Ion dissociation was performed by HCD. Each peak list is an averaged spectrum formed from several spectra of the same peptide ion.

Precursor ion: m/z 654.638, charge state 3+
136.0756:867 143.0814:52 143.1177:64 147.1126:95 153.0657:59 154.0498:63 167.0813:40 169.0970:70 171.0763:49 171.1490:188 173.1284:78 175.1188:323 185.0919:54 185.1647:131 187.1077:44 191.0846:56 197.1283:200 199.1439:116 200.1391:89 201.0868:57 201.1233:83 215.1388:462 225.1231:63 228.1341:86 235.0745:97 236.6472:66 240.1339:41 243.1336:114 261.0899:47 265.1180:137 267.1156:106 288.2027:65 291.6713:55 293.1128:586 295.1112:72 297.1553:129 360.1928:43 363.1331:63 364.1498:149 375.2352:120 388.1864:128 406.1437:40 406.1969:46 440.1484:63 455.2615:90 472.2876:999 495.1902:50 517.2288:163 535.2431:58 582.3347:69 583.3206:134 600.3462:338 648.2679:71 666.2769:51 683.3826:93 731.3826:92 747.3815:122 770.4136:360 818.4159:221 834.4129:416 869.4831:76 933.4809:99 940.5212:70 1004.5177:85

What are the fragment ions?
472.29 is y4 | 136.08 is imm. Y | 293.11 is YE internal | 215.14 is a2 | 834.41 is y7 | 770.41 is y7-CH4SO | 600.35 is y5 | 175.12 is y1 | 517.23 is b4-H2O | 364.15 is YEA internal | 265.12 is YE-CO internal | 583.32 is y5-NH3 | 388.19 is b3-H2O | 747.38 is y6 | 375.24 is y3 | 243.13 is b2 | 267.12 is MY-CO internal | 933.48 is y8 | 235.07 is SM[+15.9949] internal | 683.38 is y6-CH4SO | 455.26 is y4-NH3 | 228.13 is y4-NH3++ | 1004.52 is y9 | 201.12 is SL internal | 173.13 is SL-CO internal | 869.48 is y8-CH4SO | 295.11 is MY internal | 648.27 is b5-H2O | 940.52 is y9-CH4SO | 169.10 is VS-H2O internal | 582.33 is y5-H2O | 236.65 is y4++ | 288.20 is y2 | 225.12 is b2-H2O | 363.13 is SM[+15.9949]Q internal | 535.24 is b4 | 201.09 is EA internal | 291.67 is y5-H2O++ | 185.09 is PS internal | 666.28 is b5 | 495.19 is MYEA internal | 261.09 is EM internal | 406.20 is b3 | 187.11 is VS internal | 167.08 is PS-H2O internal

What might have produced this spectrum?
1. EIYEMYEAVSM[+15.9949]QPSLR	high, 99%

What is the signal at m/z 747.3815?
That peak, m/z 747.3815, is y6: the last 6 residues (MQPSLR), charge 1+.